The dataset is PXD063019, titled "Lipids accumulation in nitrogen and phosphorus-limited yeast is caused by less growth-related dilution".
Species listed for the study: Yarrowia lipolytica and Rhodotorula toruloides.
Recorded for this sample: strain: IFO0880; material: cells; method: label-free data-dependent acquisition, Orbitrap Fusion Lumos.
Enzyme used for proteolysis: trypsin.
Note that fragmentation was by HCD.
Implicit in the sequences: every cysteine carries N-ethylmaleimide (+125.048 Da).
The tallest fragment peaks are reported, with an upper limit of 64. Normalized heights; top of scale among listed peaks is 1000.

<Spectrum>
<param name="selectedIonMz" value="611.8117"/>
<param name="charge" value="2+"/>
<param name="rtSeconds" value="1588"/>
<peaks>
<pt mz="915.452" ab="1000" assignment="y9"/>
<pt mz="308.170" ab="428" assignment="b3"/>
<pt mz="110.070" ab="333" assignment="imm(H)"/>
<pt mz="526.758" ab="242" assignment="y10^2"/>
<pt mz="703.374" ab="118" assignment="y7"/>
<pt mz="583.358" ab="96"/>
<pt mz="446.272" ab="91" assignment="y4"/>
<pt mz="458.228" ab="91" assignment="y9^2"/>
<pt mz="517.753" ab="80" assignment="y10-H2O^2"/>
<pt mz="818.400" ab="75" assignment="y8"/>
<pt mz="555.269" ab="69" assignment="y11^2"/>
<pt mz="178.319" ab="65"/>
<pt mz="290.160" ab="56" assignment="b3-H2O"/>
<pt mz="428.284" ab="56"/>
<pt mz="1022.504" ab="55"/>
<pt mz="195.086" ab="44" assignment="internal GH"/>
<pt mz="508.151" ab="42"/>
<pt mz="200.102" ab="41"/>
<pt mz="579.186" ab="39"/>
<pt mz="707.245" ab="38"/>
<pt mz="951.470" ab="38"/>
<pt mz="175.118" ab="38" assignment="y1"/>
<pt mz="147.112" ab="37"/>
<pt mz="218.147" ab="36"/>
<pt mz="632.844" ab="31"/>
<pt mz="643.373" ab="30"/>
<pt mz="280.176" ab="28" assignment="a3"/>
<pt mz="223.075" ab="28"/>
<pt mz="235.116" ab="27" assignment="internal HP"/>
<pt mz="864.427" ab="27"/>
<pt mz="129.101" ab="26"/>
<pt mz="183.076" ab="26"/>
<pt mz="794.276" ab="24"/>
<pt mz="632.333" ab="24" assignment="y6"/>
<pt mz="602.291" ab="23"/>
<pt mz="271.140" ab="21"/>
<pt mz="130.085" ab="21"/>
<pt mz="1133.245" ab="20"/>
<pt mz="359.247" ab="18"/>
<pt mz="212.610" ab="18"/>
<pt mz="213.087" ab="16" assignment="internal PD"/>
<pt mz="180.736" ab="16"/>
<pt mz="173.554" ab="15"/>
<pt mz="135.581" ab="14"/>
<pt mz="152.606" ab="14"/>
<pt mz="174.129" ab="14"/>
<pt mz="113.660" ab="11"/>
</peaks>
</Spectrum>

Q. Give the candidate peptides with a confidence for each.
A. IGHPDAADSALR
Reliability: 99%
Next best: -

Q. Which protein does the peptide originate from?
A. Glycosyltransferase family 49 protein (Rt10032_c06g2684, A0A511KE61, Rhodotorula toruloides), residues 458 to 469 (shared; other genes: 1).